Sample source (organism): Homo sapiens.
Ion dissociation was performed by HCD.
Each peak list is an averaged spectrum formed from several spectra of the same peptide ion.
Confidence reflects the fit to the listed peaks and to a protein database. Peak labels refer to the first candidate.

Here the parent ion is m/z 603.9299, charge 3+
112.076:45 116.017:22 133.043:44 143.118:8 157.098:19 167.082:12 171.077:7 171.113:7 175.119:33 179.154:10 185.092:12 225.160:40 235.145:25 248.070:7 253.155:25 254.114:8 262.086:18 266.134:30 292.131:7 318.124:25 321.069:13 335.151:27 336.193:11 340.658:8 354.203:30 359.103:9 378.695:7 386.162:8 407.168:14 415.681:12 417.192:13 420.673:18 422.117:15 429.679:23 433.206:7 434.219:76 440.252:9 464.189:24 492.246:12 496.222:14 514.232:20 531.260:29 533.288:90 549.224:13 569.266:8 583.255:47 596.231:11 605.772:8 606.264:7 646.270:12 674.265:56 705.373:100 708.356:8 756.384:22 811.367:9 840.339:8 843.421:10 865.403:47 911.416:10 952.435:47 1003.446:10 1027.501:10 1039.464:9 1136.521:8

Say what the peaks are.
175.119: y1, 335.151: y2, 434.219: y3, 533.288: y4, 705.373: y6, 865.403: y7, 433.206: y7 2+, 952.435: y8, 1039.464: y9, 1136.521: y10, 253.155: b2, 354.203: b3, 514.232: b4, 674.265: b5, 318.124: y2-NH3, 417.192: y3-NH3, 235.145: b2-H2O, 336.193: b3-H2O, 496.222: b4-H2O, 840.339: b7-H2O, 112.076: a1, 225.160: a2, 646.270: a5, 143.118: internal AV-CO, 157.098: internal PS-CO, 167.082: internal PS-H2O, 171.113: internal AV, 185.092: internal PS, 248.070: internal SC(cam), 262.086: internal TC(cam), 321.069: internal C(cam)C(cam), 422.117: internal TC(cam)C(cam), 133.043: Imm-C(cam)

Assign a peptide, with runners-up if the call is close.
(ac)-PITC(cam)C(cam)PSSC(cam)TAVVC(cam)R 99%